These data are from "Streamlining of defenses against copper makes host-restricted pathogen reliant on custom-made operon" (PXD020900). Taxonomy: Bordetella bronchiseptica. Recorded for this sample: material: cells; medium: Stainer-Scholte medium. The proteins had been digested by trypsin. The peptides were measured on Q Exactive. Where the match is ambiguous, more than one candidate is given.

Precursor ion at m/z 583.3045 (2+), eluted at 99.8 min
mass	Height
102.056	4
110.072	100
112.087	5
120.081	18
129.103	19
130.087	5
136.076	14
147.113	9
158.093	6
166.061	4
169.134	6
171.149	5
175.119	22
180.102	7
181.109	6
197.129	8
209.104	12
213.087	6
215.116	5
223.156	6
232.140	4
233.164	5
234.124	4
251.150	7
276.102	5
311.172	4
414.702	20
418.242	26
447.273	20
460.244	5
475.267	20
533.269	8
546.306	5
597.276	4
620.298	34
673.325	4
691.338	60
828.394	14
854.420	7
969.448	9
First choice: [-17.0265]-QILHASDSVGR [firm]
Monoisotopic mass: 1164.5887 Da
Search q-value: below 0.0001
Source protein: ThiF family protein (L490_0032, A0ABR4R9R5)
Position in protein: 71-81
Precursor neutral mass: 1164.594 Da
Order not shown by the fragments: Q1-L3, S8-V9
Fragment matches: imm. H 110.072; imm. R-NH3 112.087; y1-NH3 158.093; y1 175.119; int HA-CO 181.109; a2 197.129; int HA 209.104; y2-NH3 215.116; int LH-CO 223.156; y2 232.140; int LH 251.150; y8++ 414.702; y4 418.242; a4 447.273; b4 475.267; y5 533.269; b5 546.306; y6 620.298; y7-H2O 673.325; y7 691.338; y8 828.394